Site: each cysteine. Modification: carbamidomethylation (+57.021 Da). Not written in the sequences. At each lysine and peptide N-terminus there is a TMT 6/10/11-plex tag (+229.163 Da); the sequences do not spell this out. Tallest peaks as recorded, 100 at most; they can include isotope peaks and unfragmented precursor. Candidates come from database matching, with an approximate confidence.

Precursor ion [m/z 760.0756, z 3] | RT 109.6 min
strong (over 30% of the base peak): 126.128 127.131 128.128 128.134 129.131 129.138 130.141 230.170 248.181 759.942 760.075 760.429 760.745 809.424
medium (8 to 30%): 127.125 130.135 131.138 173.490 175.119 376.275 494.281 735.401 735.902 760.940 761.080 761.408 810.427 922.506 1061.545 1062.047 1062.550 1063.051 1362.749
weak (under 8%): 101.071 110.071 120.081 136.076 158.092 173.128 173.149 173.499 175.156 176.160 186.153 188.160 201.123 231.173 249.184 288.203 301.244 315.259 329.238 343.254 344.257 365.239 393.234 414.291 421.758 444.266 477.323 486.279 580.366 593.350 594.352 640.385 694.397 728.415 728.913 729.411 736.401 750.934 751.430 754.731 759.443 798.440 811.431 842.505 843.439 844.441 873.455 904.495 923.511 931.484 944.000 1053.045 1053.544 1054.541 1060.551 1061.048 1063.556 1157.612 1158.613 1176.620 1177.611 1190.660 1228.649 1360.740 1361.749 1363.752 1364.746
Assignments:
* 175.12 = y1+ +R
* 842.51 = y4+ +YKF
* 421.76 = y4++
* 486.28 = y5++ +E
* 1157.61 = y7+ +GE
* 1228.65 = y8+ +A
* 735.40 = y10++ +LQ
* 843.44 = y12++ +TD
* 393.23 = b1+ +Y
* 494.28 = b2+ +T
* 593.35 = b3+ +V
* 694.40 = b4+ +T
* 809.42 = b5+ +D
* 922.51 = b6+ +L
* 158.09 = y1-NH3+
* 904.50 = b6-H2O+
* 365.24 = a1+
* 760.08 = prec+++
* 101.07 = imm Q
* 120.08 = imm F
* 136.08 = imm Y
* 230.17 = whole tag
* 126.13 = tag reporter
* 127.13 = tag reporter
* 127.13 = tag reporter
* 128.13 = tag reporter
* 128.13 = tag reporter
* 129.13 = tag reporter
* 129.14 = tag reporter
* 130.14 = tag reporter
* 130.14 = tag reporter
* 131.14 = tag reporter
* 231.17 = whole tag isotope
* 594.35 = b3+ isotope
* 735.90 = y10++ isotope
* 736.40 = y10++ 2nd isotope
* 810.43 = b5+ isotope
* 811.43 = b5+ 2nd isotope
* 923.51 = b6+ isotope
* 1158.61 = y7+ isotope
Peptide: YTVTDLQAGEEYKFR, 0.99
Modifications: only the fixed ones
Theoretical neutral mass: 2277.2047 Da
Explained intensity: 55%
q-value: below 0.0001

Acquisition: Origin (species): Sus scrofa domesticus. The protease used was trypsin. Mass spectrometer Orbitrap Fusion, fragmentation HCD.